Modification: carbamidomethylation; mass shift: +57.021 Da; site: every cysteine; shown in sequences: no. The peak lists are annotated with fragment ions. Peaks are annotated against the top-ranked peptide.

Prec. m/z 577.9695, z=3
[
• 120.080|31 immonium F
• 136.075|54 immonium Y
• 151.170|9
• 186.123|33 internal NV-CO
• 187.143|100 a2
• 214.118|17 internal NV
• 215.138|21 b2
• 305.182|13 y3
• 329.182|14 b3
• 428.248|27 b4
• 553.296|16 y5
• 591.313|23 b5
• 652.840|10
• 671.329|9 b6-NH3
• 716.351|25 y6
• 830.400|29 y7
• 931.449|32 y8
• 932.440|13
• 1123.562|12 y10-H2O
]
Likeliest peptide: TINVYPLTNYTFGTK
Probability correct: 0.99
Competing matches: none found
Elemental formula: C81H122N18O24
Theoretical neutral mass: 1730.8879 Da
Error: -0.7 ppm
Explained intensity: 93%
Bond coverage: 9 of 14
Protein: Cleavage and polyadenylation specificity factor subunit 5 (cfim-1, Q93716)
Residues: 33-47

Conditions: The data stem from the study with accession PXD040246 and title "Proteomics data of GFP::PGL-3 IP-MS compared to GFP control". The origin of the sample is Caenorhabditis elegans. Recorded for this sample: material: embryos; treatment: heat stress (26 °C); extract: GFP-Trap immunoprecipitation. Peptides were produced with trypsin as the protease. Tandem mass spectra were obtained on Orbitrap Exploris 480 by means of HCD fragmentation.